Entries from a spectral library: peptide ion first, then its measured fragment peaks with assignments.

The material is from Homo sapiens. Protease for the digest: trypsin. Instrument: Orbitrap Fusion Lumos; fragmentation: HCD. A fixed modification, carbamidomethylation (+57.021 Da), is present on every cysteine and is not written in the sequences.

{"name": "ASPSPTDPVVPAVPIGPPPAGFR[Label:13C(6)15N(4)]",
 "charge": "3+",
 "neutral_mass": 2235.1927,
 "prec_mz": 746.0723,
 "masses": [127.0869,136.0761,141.1026,155.0820,159.0918,169.0975,169.1334,183.1497,185.0925,197.1292,211.1446,240.1712,268.1665,296.1982,314.1355,327.6850,343.1630,367.2364,376.2111,397.2107,404.7229,464.2887,466.2559,480.2115,498.2210,509.7911,557.3092,559.3215,563.3579,585.2537,609.3253,636.3415,654.3621,656.2903,694.3437,733.3939,750.4119,751.4142,765.4017,790.4127,793.4113,807.4273,808.4361,824.3953,834.4077,852.4124,876.4826,880.4424,921.5189,923.4698,924.4556,931.4785,933.4705,951.4791,961.4983,1000.5522,1017.5712,1018.5719,1060.5582,1101.5524,1119.5702,1201.6241,1218.6368,1285.7329],
 "heights": [3,3,5,4,3,19,3,42,3,4,16,5,33,4,7,9,2,3,19,2,3,4,7,3,20,29,12,2,4,3,7,2,23,6,7,4,3,61,2,5,17,5,100,2,4,10,3,4,18,6,4,3,11,34,5,4,4,98,4,3,17,2,19,7],
 "assignment": ["internal GP-CO","","internal PA-CO","internal GP","","internal PA","internal PV-CO","internal PI-CO","internal SP","internal PV","internal PI","","internal VPA","internal PVV","internal PTD","y6++","b4","internal VVPA","y7++","","y8++","internal PVVPA","","","internal PSPTD","y10++","y5","y11++","internal PVVPAV","","internal PTDPVV","","y6","b7","","","","y7","","","","","y8","","b9-H2O","b9","","","y9","","","","b10-H2O","b10","","","","y10","","b12-H2O","b12","","b13","y13"]}
Estimated probability: 0.99

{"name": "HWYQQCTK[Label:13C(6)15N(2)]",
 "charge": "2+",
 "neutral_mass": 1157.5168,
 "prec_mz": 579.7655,
 "masses": [110.0708,129.1018,136.0756,137.1031,137.1160,144.0473,147.1125,155.1266,157.1330,158.0919,159.0917,159.1125,160.0422,175.1182,178.0529,185.1275,186.1232,187.0716,201.1246,210.0248,240.0979,258.1453,266.1587,283.1863,296.1508,305.1598,324.1455,337.0707,339.2107,355.0797,357.0665,395.1391,416.2068,469.2033,527.2435,544.2652,550.2263,560.2357,561.3091,562.3013,570.2986,570.7915,571.2780,600.3431,608.3506,672.3256,708.8711,743.3307,759.3866,772.3748,776.3210,786.3397,826.4012,835.3867,842.4410,873.4102,875.3918,885.4097,971.4576,973.4637,1003.4577,1004.4430,1013.4680,1021.4662],
 "heights": [67,61,11,19,54,79,16,46,50,15,16,24,18,40,41,38,14,13,13,89,15,16,20,13,61,13,61,46,12,42,15,13,16,12,11,23,69,37,12,21,28,32,35,18,23,22,12,12,13,14,36,29,12,100,13,33,22,17,14,17,20,24,14,74],
 "assignment": ["immonium H","","immonium Y","","y1-H2O","","","y1","","","immonium W","","","","","","","","","","","","","","a2","","b2","","","","","","y3","b3-H2O","y4-NH3","y4","","","","","","","","","","y5","","b5","","","","","","y6","","","","","","","y7-H2O","y7-NH3","","y7"]}
Estimated probability: 0.99

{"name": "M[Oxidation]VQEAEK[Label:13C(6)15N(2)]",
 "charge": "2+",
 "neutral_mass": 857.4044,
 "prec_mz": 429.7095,
 "masses": [127.0864,129.1019,130.0859,137.1031,137.1161,147.1126,149.0445,155.1169,155.1271,158.0921,167.0551,174.1487,175.1186,178.0531,185.1271,186.1235,200.1392,217.1367,219.1159,226.1558,227.1027,240.1343,244.1655,247.1097,258.1447,260.1968,266.1586,284.1665,331.1622,332.1933,341.0188,342.0191,347.2911,355.2071,359.0290,360.0291,361.1844,365.3011,380.1697,386.2399,397.7115,411.2287,412.2226,421.2337,451.2426,466.2398,469.3106,472.2198,479.2372,484.2516,487.3000,585.2979,594.2988,595.2834,610.2814,612.3132,616.3412,673.3657,699.3931,711.3778,713.3671,721.3612,730.4094,754.3661],
 "heights": [10,97,20,16,38,28,13,20,22,9,11,9,33,16,43,18,12,12,57,12,9,9,19,11,12,9,12,10,11,11,15,19,24,21,60,62,23,10,11,10,42,11,15,11,10,13,9,16,21,21,13,12,15,45,9,29,11,100,20,17,11,45,21,9],
 "assignment": ["","","","","y1-H2O","","","","y1","","","","","","","","","","a2","","","","","b2","","","y2-H2O","y2","","","","","","y3","","","","","","","prec-CH4SO++","","","","","y4-H2O","","","","y4","","","y5-H2O","y5-NH3","","y5","","","","y6","","","",""]}
Estimated probability: 0.99

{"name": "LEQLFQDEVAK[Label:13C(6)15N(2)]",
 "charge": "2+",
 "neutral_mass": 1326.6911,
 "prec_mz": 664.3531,
 "masses": [120.0808,130.0651,131.1179,136.0757,137.1167,147.1128,155.1272,159.0919,173.1286,186.0875,197.1284,201.1235,214.1552,215.1393,216.0981,225.1239,226.1645,240.0982,242.1504,243.1343,246.1564,258.1087,276.1346,315.1677,325.2333,353.1824,355.2356,371.1935,414.2067,422.7197,454.2764,484.2804,500.2521,503.2593,520.2072,534.2859,560.2810,569.3037,570.3002,659.3483,671.3362,679.3510,680.3356,697.3627,786.3652,807.4624,822.4116,842.4294,843.4304,844.4308,913.4746,914.4636,954.4965,956.5150,957.5146,972.4426,1012.5438,1067.5503,1068.5471,1085.5493,1087.5293,1111.6157,1196.5870,1214.6106],
 "heights": [13,6,8,21,6,6,10,14,18,5,9,9,14,50,20,9,15,10,45,35,7,10,5,10,9,9,8,46,8,6,13,6,6,6,7,31,44,23,9,21,16,6,13,35,23,6,17,9,13,100,12,7,6,8,58,36,10,10,31,68,9,6,7,10],
 "assignment": ["immonium F","","","","y1-H2O","","y1","","","","","","internal QL-CO","a2","","b2-H2O","y2","internal EQ-H2O","internal QL","b2","","internal EQ","internal FQ","","y3","b3-H2O","","b3","y7-NH3++","y7++","y4","b4","","","internal FQDE","y9-H2O++","","y5","","","","y6-H2O","y6-NH3","y6","","","","","","y7","","","","","y8","","","","y9-NH3","","","","","y10"]}
Estimated probability: 0.99

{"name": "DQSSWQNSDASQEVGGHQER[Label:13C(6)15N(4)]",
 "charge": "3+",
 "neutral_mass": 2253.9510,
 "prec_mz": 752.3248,
 "masses": [129.1018,133.0605,136.0755,141.1018,159.0915,169.0968,178.0528,185.1269,210.0255,226.0820,227.0659,244.0925,298.1765,313.1147,316.1868,331.1258,333.1891,348.1201,366.1302,382.1354,398.9588,400.1479,419.1583,432.2092,442.2268,462.7324,471.7379,560.2828,579.2877,586.2270,603.8083,636.3080,693.3313,705.3107,705.8217,716.3771,734.3323,762.3460,792.4020,809.8531,817.3667,817.8609,826.3726,911.4156,917.4707,919.4191,921.4431,942.4671,954.4144,962.9178,963.4401,987.4380,997.9370,998.4240,1006.4393,1049.4993,1136.5284,1207.5601,1208.5812,1293.5511,1322.5978,1409.6111,1410.6323,1523.6747],
 "heights": [10,28,17,10,22,35,25,14,14,15,20,71,48,18,89,15,10,12,9,11,12,19,10,15,16,12,100,13,11,19,10,17,87,10,14,18,13,27,42,10,20,50,19,11,22,22,36,19,10,16,10,9,9,10,31,22,27,21,10,10,15,14,12,18],
 "assignment": ["","","","","immonium W","","","y1","","b2-H2O","b2-NH3","b2","","b3-H2O","","b3","","","","","","b4-H2O","","","y3","","","","y4","b5-H2O","","y5","y6","y13++","","","","y14++","y7","","y15-H2O++","y15-NH3++","y15++","","","y16++","y8","","y17-NH3++","y17++","","","y18-NH3++","","y18++","y9","y10","y11","","","y12","y13","","y14"]}
Estimated probability: 0.99

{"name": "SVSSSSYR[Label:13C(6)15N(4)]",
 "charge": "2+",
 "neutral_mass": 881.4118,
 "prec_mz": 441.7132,
 "masses": [114.0911,147.0763,159.1126,175.0712,185.1272,187.1077,274.1400,330.1677,331.1257,348.1914,417.2013,435.2238,504.2365,522.2563,591.2744,609.2890,660.2967,666.3107,678.3070,695.3210,696.3209,706.3067],
 "heights": [2,1,72,1,4,13,1,3,1,1,2,3,1,9,1,12,3,2,7,5,100,2],
 "assignment": ["","internal SS-CO","a2","internal SS","y1","b2","b3","","","y2","","y3","","y4","y5-H2O","y5","","","y6-H2O","","y6",""]}
Estimated probability: 0.99